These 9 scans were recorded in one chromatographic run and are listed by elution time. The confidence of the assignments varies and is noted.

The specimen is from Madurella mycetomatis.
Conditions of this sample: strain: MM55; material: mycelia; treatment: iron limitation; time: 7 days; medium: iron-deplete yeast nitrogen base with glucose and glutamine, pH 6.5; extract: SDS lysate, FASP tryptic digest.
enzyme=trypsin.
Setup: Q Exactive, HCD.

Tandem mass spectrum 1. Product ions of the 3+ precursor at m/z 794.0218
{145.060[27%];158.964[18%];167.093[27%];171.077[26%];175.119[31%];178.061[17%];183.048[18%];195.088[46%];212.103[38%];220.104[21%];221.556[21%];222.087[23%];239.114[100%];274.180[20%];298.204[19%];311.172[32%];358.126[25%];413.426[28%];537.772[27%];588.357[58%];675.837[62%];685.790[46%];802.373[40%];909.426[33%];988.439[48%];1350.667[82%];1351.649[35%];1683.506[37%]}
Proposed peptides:
- SGSTAGTSQGNANGDDAGAGDGSIRR as its M+1 isotope (prob. 60%)
Labelled peaks: y_1 = 175.119 | y_5 = 588.357 | y_11 2+ = 537.772 | y_19 2+ = 909.426 | y_21 2+ = 988.439 | b_2 = 145.060

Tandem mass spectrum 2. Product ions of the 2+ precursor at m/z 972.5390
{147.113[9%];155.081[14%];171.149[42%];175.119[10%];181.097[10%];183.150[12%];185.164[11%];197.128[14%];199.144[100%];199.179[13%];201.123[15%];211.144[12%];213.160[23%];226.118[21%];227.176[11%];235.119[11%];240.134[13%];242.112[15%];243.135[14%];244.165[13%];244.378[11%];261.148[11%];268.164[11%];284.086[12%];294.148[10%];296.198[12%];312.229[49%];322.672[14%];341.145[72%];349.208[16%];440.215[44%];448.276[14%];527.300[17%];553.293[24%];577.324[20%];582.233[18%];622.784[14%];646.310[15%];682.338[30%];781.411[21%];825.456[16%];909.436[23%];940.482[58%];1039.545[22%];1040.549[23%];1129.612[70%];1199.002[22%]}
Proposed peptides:
- VVLLSATMPQDVLEVTTK (prob. 90%)
Labelled peaks: y_1 = 147.113 | y_3 = 349.208 | y_4 = 448.276 | y_5 = 577.324 | y_10 = 1129.612 | b_2 = 199.144 | b_3 = 312.229 | a_2 = 171.149 | PQD internal = 341.145 | PQDV internal = 440.215 | PQDVLE internal = 682.338

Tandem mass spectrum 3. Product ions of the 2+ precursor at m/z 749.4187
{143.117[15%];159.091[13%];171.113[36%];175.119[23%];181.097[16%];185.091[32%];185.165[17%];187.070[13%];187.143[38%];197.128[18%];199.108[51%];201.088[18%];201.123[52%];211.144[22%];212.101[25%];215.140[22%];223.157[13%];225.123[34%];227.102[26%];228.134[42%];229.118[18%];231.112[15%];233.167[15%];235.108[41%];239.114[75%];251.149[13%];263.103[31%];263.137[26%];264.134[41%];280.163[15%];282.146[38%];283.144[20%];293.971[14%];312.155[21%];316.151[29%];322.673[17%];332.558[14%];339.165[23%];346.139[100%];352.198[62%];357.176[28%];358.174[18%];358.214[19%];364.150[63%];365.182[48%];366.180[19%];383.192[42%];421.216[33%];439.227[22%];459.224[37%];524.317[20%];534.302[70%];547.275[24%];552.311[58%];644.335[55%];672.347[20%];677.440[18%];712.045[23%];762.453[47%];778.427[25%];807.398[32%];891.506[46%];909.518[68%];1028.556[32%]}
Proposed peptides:
- THLSLPLFPTTTIG (prob. 85%)
Labelled peaks: b_2 = 239.114 | b_3 = 352.198 | b_4 = 439.227 | b_5 = 552.311 | b_7 = 762.453 | b_8 = 909.518 | y_2-H2O = 171.113 | b_4-H2O = 421.216 | b_5-H2O = 534.302 | b_8-H2O = 891.506 | a_5 = 524.317 | PLF internal = 358.214

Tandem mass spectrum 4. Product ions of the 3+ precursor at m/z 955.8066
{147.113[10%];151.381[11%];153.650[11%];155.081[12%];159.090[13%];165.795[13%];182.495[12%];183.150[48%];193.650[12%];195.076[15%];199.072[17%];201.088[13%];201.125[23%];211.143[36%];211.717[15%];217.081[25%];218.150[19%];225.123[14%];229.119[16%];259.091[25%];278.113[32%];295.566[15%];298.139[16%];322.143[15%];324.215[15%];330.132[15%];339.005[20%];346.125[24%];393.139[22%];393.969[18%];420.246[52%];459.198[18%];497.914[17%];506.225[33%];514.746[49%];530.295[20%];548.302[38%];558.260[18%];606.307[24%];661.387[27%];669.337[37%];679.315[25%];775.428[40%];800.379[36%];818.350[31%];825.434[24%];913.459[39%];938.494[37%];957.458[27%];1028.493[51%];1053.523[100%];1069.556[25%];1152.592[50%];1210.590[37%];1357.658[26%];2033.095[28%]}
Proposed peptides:
- GVPLFSSHMIDLSEEAVDYNIQTTAK (prob. 90%)
Labelled peaks: y_1 = 147.113 | y_2 = 218.150 | y_4 = 420.246 | y_5 = 548.302 | y_6 = 661.387 | y_7 = 775.428 | y_8 = 938.494 | y_9 = 1053.523 | y_10 = 1152.592 | b_8 = 825.434 | b_10 = 1069.556 | y_2-NH3 = 201.125 | y_5-H2O = 530.295 | FSS internal = 322.143 | EEA internal = 330.132 | SEE internal = 346.125 | DYN internal = 393.139 | FSSH internal = 459.198 | DYNI internal = 506.225 | PLFSSH internal = 669.337

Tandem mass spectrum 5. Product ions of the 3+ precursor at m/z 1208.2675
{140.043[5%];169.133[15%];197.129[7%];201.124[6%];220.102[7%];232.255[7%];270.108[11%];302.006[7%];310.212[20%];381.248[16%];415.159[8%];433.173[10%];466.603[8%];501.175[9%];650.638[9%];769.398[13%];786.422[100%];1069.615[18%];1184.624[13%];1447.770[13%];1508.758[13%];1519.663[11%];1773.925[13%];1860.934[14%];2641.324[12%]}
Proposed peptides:
- EASYVNIPVIALC[+57.0215]DTDSPTEYVDVAIPTNNKGR as its M+1 isotope (prob. 60%)
Labelled peaks: y_7 = 786.422 | y_10 = 1069.615 | y_11 = 1184.624 | y_16 = 1773.925 | y_17 = 1860.934 | y_7-NH3 = 769.398 | b_3-H2O = 270.108 | b_4-H2O = 433.173 | PV-CO internal = 169.133 | PV internal = 197.129 | IPV internal = 310.212 | PVIA internal = 381.248

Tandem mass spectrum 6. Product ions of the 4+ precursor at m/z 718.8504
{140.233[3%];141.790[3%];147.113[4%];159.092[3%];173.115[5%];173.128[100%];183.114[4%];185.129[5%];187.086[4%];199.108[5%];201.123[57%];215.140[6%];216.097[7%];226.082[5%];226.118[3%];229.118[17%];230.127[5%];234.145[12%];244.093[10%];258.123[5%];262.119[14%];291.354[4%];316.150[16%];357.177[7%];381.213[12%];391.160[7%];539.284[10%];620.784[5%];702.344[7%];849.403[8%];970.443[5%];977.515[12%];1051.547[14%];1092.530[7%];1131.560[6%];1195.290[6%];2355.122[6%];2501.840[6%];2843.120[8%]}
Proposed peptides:
- SLDLFNEIAEDKEQFDKFYSAFSK as its M+1 isotope (prob. 90%)
Labelled peaks: y_1 = 147.113 | y_2 = 234.145 | y_3 = 381.213 | y_5 = 539.284 | y_6 = 702.344 | y_7 = 849.403 | y_8 = 977.515 | y_9 = 1092.530 | y_16 2+ = 970.443 | b_2 = 201.123 | b_3 = 316.150 | b_2-H2O = 183.114 | a_2 = 173.128 | IA internal = 185.129 | NE-CO internal = 216.097 | NE-H2O internal = 226.082 | LD internal = 229.118 | NE internal = 244.093 | FN internal = 262.119 | NEI internal = 357.177 | FNE internal = 391.160

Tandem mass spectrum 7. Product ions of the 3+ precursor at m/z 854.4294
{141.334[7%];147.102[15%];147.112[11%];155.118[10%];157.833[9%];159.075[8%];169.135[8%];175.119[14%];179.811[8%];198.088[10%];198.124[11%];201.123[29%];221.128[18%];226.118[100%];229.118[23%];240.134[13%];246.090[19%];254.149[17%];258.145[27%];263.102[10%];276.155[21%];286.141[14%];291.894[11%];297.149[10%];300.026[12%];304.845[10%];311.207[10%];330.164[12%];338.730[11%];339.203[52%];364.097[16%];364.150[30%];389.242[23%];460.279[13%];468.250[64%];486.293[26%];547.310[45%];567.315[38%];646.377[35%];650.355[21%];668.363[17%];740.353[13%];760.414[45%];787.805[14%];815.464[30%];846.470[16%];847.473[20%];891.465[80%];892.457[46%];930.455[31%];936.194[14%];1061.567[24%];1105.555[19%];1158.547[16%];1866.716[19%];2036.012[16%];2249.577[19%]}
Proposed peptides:
- GVPQIEVTFDLDAN[+0.9840]GIMNVSALEK (prob. 85%)
- GVPQ[+0.9840]IEVTFDLDANGIMNVSALEK (prob. 5%)
Labelled peaks under the best match: y_1 = 147.112 | y_2 = 276.155 | y_3 = 389.242 | y_4 = 460.279 | y_5 = 547.310 | y_6 = 646.377 | y_7 = 760.414 | y_8 = 891.465 | y_10 = 1061.567 | b_3 = 254.149 | y_2-H2O = 258.145 | N[+0.9840]GI internal = 286.141 | EVT internal = 330.164 | PQI internal = 339.203 | TFD internal = 364.150 | PQIEV internal = 567.315 | PQIEVT internal = 668.363

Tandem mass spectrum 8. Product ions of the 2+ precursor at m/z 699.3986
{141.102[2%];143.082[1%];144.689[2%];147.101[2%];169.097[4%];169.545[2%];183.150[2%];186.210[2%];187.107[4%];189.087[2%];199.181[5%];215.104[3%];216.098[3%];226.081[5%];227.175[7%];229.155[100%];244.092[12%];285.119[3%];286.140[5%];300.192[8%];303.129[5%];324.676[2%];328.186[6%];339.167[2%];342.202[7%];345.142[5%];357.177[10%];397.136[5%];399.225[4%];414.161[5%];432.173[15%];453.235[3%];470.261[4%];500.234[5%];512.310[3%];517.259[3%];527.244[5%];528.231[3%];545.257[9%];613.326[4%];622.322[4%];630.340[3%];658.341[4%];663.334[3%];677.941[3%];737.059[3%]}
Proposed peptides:
- STNEILLLDVAPL (prob. 99%)
Labelled peaks: y_2 = 229.155 | y_3 = 300.192 | b_2 = 189.087 | b_3 = 303.129 | b_4 = 432.173 | b_5 = 545.257 | b_6 = 658.341 | b_3-H2O = 285.119 | b_4-H2O = 414.161 | b_5-H2O = 527.244 | b_5-NH3 = 528.231 | a_5 = 517.259 | AP-CO internal = 141.102 | AP internal = 169.097 | DV-CO internal = 187.107 | IL-CO internal = 199.181 | DV internal = 215.104 | TN internal = 216.098 | NE-H2O internal = 226.081 | IL internal = 227.175 | NE internal = 244.092 | DVA internal = 286.140 | LDV internal = 328.186 | NEI-H2O internal = 339.167 | LLD internal = 342.202 | TNE internal = 345.142 | NEI internal = 357.177 | LDVA internal = 399.225 | NEIL internal = 470.261

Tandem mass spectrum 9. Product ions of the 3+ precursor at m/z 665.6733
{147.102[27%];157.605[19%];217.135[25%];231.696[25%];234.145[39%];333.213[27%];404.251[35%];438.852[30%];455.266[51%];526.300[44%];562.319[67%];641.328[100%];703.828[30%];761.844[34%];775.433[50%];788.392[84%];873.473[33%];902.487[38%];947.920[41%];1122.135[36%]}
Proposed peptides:
- GMPPFLADFLMGGVSAAVSK (prob. 90%)
Labelled peaks: y_2 = 234.145 | y_3 = 333.213 | y_4 = 404.251 | y_6 = 562.319 | y_9 = 775.433 | y_13 2+ = 641.328 | PPFL internal = 455.266 | PPFLA internal = 526.300